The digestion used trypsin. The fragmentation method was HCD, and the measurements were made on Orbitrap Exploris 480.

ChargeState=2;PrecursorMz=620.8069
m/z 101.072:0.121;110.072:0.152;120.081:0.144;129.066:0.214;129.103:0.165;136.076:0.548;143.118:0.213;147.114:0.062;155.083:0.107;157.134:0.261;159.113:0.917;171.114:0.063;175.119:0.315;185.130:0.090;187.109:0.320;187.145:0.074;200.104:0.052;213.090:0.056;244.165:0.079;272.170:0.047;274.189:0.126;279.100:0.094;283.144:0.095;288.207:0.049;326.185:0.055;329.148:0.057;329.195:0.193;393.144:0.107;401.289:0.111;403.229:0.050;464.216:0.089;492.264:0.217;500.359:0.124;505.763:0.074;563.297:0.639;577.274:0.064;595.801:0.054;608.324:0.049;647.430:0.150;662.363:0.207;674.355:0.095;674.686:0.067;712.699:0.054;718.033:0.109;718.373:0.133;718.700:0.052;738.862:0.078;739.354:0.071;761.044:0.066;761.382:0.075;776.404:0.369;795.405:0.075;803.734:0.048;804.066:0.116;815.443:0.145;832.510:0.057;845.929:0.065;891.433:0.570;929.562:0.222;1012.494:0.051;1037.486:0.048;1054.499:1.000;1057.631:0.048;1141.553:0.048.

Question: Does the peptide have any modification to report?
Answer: Modifications to report: none.

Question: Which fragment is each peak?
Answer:
175.119 → y1 +R
272.170 → y2 +P
329.195 → y3 +G
563.297 → y5 +AY
662.363 → y6 +V
776.404 → y7 +N
891.433 → y8 +D
1054.499 → y9 +Y
187.109 → b2 +SV
159.113 → a2
143.118 → VA-CO internal
155.083 → GP internal
171.114 → VA internal
279.100 → YD internal
329.148 → DNV internal
393.144 → YDN internal
136.076 → immonium Y

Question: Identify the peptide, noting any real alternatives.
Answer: SVYDNVAYGPR
Confidence in the match: very strong

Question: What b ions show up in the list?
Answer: b2.

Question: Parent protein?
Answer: Phosphate ABC transporter ATP-binding protein (GFC01_13030, A0A6N7IUD0, Desulfofundulus thermobenzoicus), residues 91 to 101 (shared; other genes: 1).